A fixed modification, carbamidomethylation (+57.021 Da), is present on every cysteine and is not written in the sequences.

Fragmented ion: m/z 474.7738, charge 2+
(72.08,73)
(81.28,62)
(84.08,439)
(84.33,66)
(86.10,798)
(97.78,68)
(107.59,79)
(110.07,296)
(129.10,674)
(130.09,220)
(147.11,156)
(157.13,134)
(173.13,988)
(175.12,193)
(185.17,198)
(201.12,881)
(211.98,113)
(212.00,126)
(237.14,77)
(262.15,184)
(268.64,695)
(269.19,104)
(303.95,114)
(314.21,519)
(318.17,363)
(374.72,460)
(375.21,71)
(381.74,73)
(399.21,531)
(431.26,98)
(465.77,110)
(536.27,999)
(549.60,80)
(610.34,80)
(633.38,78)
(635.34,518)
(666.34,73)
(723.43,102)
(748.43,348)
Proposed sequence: SLLVHHSR - firm, 99%
Modified residues: none; Theoretical neutral mass: 947.5301 Da; Mass error: +3.1 ppm; Share of listed intensity explained: 72%; Bond coverage: 7 of 7; From protein: Large ribosomal subunit protein uL3-like (Rpl3l, E9PWZ3); Protein positions: 350-357
Peak annotations:
72.08  immonium V
86.10  immonium L/I
110.07  immonium H
173.13  a2
175.12  y1
201.12  b2
237.14  int(VH)
262.15  y2
268.64  y4++
314.21  b3
318.17  y5++
374.72  y6++
399.21  y3
431.26  y7++
465.77  prec-H2O++
536.27  y4
635.34  y5
748.43  y6

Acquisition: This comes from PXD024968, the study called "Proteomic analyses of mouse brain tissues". Sample organism: Mus musculus. The digesting enzyme was trypsin. Spectra from Q Exactive HF, fragmentation method HCD.